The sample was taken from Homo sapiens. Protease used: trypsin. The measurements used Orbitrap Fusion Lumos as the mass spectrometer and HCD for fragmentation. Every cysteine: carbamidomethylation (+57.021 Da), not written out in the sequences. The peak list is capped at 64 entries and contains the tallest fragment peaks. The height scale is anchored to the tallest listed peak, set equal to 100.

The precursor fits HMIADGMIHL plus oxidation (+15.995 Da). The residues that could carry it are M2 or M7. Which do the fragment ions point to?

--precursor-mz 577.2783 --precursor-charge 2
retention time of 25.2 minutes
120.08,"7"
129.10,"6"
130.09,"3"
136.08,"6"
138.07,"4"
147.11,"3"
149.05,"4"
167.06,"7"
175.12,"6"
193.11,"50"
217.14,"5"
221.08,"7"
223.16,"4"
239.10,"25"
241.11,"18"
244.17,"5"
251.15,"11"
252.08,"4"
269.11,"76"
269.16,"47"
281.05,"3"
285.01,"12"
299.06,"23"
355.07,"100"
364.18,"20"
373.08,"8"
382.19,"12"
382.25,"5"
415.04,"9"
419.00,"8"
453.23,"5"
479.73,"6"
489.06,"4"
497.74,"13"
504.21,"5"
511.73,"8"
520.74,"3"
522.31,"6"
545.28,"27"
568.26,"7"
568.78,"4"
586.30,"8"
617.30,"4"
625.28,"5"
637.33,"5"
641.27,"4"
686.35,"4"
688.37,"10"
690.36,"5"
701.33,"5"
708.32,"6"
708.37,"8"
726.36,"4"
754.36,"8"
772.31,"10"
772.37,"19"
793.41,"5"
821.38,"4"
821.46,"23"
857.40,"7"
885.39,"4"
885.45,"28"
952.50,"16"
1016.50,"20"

The site is M7: HMIADGM[+15.9949]IHL. Ion evidence (b2 at 269.11, y7 at 772.37 and y8 at 885.45) fits M7, not M2.

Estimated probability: 99%
Ions assigned: 269.11 [b2]; 269.16 [y2]; 885.45 [y8]; 545.28 [parent-CH4SO^2+]; 821.46 [y8-CH4SO]; 364.18 [b3-H2O]; 1016.50 [y9]; 772.37 [y7]; 241.11 [a2]; 952.50 [y9-CH4SO]; 382.19 [b3]; 251.15 [y2-H2O]; 772.31 [b7]; 511.73 [b9^2+]; 754.36 [y7-H2O]; 586.30 [y5]; 708.37 [y7-CH4SO]; 568.26 [b5]; 708.32 [b7-CH4SO]; 522.31 [y5-CH4SO]; 701.33 [y6]; 453.23 [b4]; 382.25 [y3]; 637.33 [y6-CH4SO]; 625.28 [b6]